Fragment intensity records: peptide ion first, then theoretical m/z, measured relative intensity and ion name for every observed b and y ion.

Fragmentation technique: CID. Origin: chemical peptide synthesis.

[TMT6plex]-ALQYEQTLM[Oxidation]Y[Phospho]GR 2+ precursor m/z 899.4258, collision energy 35
	301.207/38 <b1+>
	414.291/41 <b2+>
	475.170/19 <y3+>
	542.350/71 <b3+>
	622.206/19 <y4+>
	705.413/39 <b4+>
	735.290/21 <y5+>
	749.326/10 <y11++>
	834.456/100 <b5+>
	836.337/55 <y6+>
	962.514/44 <b6+>
	964.396/2 <y7+>
	1063.562/42 <b7+>
	1093.438/10 <y8+>
	1176.646/44 <b8+>
	1256.502/47 <y9+>
	1323.682/21 <b9+>
	1384.560/1 <y10+>
	1497.644/27 <y11+>
	1566.711/9 <b10+>
	1623.733/11 <b11+>

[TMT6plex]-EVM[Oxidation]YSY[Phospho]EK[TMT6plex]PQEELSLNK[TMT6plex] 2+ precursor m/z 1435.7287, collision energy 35
	458.281/7 <b2+>
	490.319/13 <y2+>
	603.403/8 <y3+>
	605.317/6 <b3+>
	690.435/24 <y4+>
	768.380/7 <b4+>
	792.875/1 <b8++>
	803.519/23 <y5+>
	822.490/3 <y10++>
	841.401/1 <b9++>
	855.412/7 <b5+>
	905.430/4 <b10++>
	932.561/20 <y6+>
	1008.526/1 <y12++>
	1034.473/8 <b12++>
	1052.042/4 <y13++>
	1061.604/13 <y7+>
	1091.015/4 <b13++>
	1098.442/10 <b6+>
	1133.574/8 <y14++>
	1134.531/5 <b14++>
	1189.663/6 <y8+>
	1191.073/5 <b15++>
	1207.092/23 <y15++>
	1227.484/23 <b7+>
	1248.094/11 <b16++>
	1256.626/20 <y16++>
	1286.715/100 <y9+>
	1584.742/40 <b8+>
	1643.973/36 <y10+>
	1773.016/10 <y11+>
	1809.854/5 <b10+>
	1938.896/10 <b11+>

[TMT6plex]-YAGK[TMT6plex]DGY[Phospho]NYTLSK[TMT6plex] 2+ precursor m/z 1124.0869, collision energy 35
	376.276/7 <y1+>
	393.234/2 <b1+>
	463.308/9 <y2+>
	464.271/3 <b2+>
	521.292/2 <b3+>
	576.392/5 <y3+>
	677.440/4 <y4+>
	785.871/1 <b9++>
	836.395/1 <b10++>
	840.503/5 <y5+>
	863.945/2 <y10++>
	878.550/15 <b4+>
	892.455/6 <y11++>
	927.974/9 <y12++>
	936.453/2 <b12++>
	954.546/3 <y6+>
	993.577/100 <b5+>
	1050.598/3 <b6+>
	1254.597/63 <y8+>
	1293.628/1 <b7+>
	1369.624/9 <y9+>
	1407.671/2 <b8+>
	1570.734/2 <b9+>
	1671.782/1 <b10+>
	1783.903/2 <y11+>
	1784.866/4 <b11+>
	1854.940/3 <y12+>

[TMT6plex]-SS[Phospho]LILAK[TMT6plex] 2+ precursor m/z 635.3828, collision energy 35
	317.202/14 <b1+>
	376.276/37 <y1+>
	447.313/54 <y2+>
	484.201/16 <b2+>
	560.397/100 <y3+>
	597.285/8 <b3+>
	673.481/67 <y4+>
	710.369/62 <b4+>
	786.565/98 <y5+>
	823.453/32 <b5+>
	894.490/22 <b6+>
	953.563/3 <y6+>

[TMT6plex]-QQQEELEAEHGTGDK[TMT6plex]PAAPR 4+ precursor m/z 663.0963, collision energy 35
	272.172/4 <y2+>
	290.190/1 <y6+++>
	343.209/3 <y3+>
	358.229/11 <b1+>
	400.230/2 <y10+++>
	414.246/3 <y4+>
	434.782/100 <y6++>
	445.916/46 <y11+++>
	486.287/17 <b2+>
	488.930/7 <y12+++>
	492.295/6 <y7++>
	511.299/13 <y5+>
	512.609/26 <y13+++>
	520.806/11 <y8++>
	555.623/9 <y14+++>
	571.330/29 <y9++>
	599.841/85 <y10++>
	614.346/23 <b3+>
	636.332/24 <y16+++>
	668.370/16 <y11++>
	679.346/3 <y17+++>
	713.695/11 <b15+++>
	722.033/2 <y18+++>
	726.352/29 <b10++>
	732.891/35 <y12++>
	743.389/16 <b4+>
	746.046/2 <b16+++>
	754.863/11 <b11++>
	764.719/7 <y19+++>
	768.410/55 <y13++>
	769.725/11 <b17+++>
	793.404/25 <b18+++>
	805.386/6 <b12++>
	825.755/14 <b19+++>
	832.931/39 <y14++>
	833.897/25 <b13++>
	868.557/13 <y6+>
	872.431/41 <b5+>
	889.473/16 <y15++>
	891.411/43 <b14++>
	953.995/8 <y16++>
	983.584/1 <y7+>
	985.515/11 <b6+>
	1018.516/7 <y17++>
	1040.605/2 <y8+>
	1070.040/1 <b15++>
	1082.545/1 <y18++>
	1114.558/12 <b7+>
	1141.653/1 <y9+>
	1185.595/5 <b8+>
	1198.674/1 <y10+>
	1314.637/16 <b9+>

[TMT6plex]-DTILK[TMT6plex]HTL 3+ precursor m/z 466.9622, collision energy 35
	233.150/8 <y2+>
	345.197/7 <b1+>
	364.237/2 <y4++>
	370.208/8 <y3+>
	420.779/7 <y5++>
	446.245/10 <b2+>
	515.339/100 <b5++>
	527.845/8 <y7++>
	559.329/12 <b3+>
	583.869/68 <b6++>
	672.413/5 <b4+>
	727.466/3 <y4+>

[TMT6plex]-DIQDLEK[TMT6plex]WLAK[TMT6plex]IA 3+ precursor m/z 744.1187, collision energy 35
	345.197/15 <b1+>
	458.281/9 <b2+>
	560.397/13 <y3+>
	586.340/9 <b3+>
	631.434/29 <y4+>
	644.431/44 <y7++>
	650.879/45 <b7++>
	701.367/76 <b4+>
	708.953/11 <y8++>
	765.495/100 <y9++>
	800.461/36 <b9++>
	814.451/7 <b5+>
	823.008/6 <y10++>
	835.980/25 <b10++>
	887.037/11 <y11++>
	930.597/15 <y6+>
	943.493/34 <b6+>
	1014.608/1 <b11++>
	1287.855/1 <y7+>
	1300.751/2 <b7+>
	1599.915/1 <b9+>
	1670.952/1 <b10+>

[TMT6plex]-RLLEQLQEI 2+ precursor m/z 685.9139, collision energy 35
	371.245/7 <b4++>
	386.271/2 <b1+>
	435.274/7 <b5++>
	491.816/7 <b6++>
	499.355/2 <b2+>
	555.845/54 <b7++>
	612.439/8 <b3+>
	620.367/100 <b8++>
	741.482/10 <b4+>
	869.541/6 <b5+>
	982.625/10 <b6+>
	1110.683/9 <b7+>
	1239.726/1 <b8+>

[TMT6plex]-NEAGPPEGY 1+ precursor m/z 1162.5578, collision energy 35
	344.213/8 <b1+>
	465.198/4 <y4+>
	473.256/49 <b2+>
	544.293/62 <b3+>
	562.251/42 <y5+>
	601.314/73 <b4+>
	619.272/6 <y6+>
	690.309/1 <y7+>
	698.367/21 <b5+>
	795.420/4 <b6+>
	819.352/2 <y8+>
	924.462/100 <b7+>
	981.484/34 <b8+>